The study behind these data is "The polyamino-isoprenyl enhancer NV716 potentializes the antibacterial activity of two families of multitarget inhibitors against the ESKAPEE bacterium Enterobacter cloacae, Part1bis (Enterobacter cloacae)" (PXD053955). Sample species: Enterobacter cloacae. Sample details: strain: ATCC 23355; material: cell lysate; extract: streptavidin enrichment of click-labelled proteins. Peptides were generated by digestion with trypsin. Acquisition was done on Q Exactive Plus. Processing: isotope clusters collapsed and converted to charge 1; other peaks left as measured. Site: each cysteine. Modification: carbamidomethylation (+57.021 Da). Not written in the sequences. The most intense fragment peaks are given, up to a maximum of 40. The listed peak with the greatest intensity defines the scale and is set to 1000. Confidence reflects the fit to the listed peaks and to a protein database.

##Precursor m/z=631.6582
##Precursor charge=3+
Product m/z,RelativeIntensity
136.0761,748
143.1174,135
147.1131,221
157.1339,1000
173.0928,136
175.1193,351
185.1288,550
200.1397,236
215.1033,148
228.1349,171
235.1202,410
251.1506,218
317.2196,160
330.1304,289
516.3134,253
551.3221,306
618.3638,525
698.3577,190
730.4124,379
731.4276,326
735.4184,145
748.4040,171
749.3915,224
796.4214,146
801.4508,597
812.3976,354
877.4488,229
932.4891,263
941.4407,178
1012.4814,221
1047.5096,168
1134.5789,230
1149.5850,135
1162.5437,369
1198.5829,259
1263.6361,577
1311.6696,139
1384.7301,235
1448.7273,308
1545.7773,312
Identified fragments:
m/z 157.1339: a2+
m/z 136.0761: Imm-Y
m/z 185.1288: b2+
m/z 235.1202: internal PH
m/z 812.3976: y7+
m/z 1545.7773: y14+
m/z 1448.7273: y13+
m/z 551.3221: y5+
m/z 1198.5829: y11+
m/z 1384.7301: y13-CH4SO+
m/z 1134.5789: y11-CH4SO+
m/z 877.4488: y8-CH4SO+
m/z 147.1131: y1+
m/z 1012.4814: y9+
m/z 251.1506: internal HL
m/z 698.3577: y6+
m/z 941.4407: y8+
m/z 748.4040: y7-CH4SO+
m/z 317.2196: y3+
m/z 1311.6696: y12+
Sequences that fit:
  ALYPHLSVAENM[Oxidation]SFGLK | 99%
Precursor mass error: +1.3 ppm
Share of listed intensity explained: 54%
Backbone bonds with an ion: 12 of 16
Cleavage: one end was not made by the enzyme
Order not shown by the fragments: A1-L2, S7-V8, S13-F14, G15-L16